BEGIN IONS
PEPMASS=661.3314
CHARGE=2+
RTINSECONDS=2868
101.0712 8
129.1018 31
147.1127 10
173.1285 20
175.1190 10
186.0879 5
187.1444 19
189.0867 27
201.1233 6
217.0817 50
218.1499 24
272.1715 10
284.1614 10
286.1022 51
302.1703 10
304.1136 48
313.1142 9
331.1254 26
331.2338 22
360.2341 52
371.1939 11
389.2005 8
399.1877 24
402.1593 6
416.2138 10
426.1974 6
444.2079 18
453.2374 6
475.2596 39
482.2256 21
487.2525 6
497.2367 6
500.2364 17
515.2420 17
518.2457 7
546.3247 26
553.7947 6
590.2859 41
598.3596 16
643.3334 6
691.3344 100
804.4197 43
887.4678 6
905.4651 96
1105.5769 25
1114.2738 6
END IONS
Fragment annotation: internal SI-CO (173.1285) | y(1) (175.1190) | a(2) (189.0867) | internal SI (201.1233) | b(2) (217.0817) | internal SIT-H2O (284.1614) | b(3)-H2O (286.1022) | internal SIT (302.1703) | b(3) (304.1136) | y(3) (360.2341) | b(4)-H2O (399.1877) | y(8)^2 (453.2374) | y(4) (475.2596) | b(5)-H2O (500.2364) | b(5) (518.2457) | y(5) (590.2859) | y(6) (691.3344) | y(7) (804.4197) | y(8) (905.4651) | y(10) (1105.5769)
Best hit: SESITITN(+0.98)DKGR
Confidence: 99%
Mods: deamidation on N8 | Molecular formula: C53H92N16O23 | Calculated monoisotopic mass: 1320.6521 Da | Error: -2.9 ppm | Share of listed intensity explained: 67% | Bonds covered: 9 of 11 | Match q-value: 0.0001 | Organism: Saccharomyces cerevisiae | Order taken from the database: S1-E2, K10-G11

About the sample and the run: Organism: Saccharomyces cerevisiae. Protease used: trypsin. Data acquired on Q Exactive.